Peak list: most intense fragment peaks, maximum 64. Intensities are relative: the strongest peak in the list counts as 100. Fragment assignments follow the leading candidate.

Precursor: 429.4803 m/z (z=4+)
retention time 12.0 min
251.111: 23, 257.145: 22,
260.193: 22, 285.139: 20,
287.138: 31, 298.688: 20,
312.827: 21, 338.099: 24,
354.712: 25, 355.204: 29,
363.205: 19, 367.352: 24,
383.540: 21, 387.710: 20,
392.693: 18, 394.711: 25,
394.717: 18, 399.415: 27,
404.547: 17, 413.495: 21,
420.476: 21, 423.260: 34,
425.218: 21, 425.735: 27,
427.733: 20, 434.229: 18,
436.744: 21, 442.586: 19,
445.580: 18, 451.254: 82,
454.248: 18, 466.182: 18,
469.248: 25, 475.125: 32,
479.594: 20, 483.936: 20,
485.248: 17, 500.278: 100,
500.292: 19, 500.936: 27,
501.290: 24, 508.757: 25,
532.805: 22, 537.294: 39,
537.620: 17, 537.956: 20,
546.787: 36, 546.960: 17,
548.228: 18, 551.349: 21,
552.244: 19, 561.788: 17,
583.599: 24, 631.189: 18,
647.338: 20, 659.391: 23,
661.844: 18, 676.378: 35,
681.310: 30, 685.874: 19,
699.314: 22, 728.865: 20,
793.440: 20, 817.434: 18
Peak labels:
y2	260.193
y3	423.260
y4	551.349
y10++	676.378
y10+++	451.254
y11+++	500.278
b4++	251.111
y6-H2O	793.440
p-NH3++++	425.218
internal MEKY	552.244
Sequence: SEFHKKFMEKYIK 95%
Modified residues: none
Molecular formula: C81H123N19O20S
Precursor mass error: +0.5 ppm
Matched intensity: 24%
Backbone bonds with an ion: 6 of 12
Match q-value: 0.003
Measured neutral mass: 1713.892 Da
Order not shown by the fragments: S1-E2, K5-E9, I12-K13

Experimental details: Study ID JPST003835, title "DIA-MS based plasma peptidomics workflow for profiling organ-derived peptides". Sampled organism(s): Mus musculus. Sample details: material: kidney; extract: endogenous peptide extract. Data were acquired on peptides that had not been treated with a protease. Data acquired on timsTOF HT.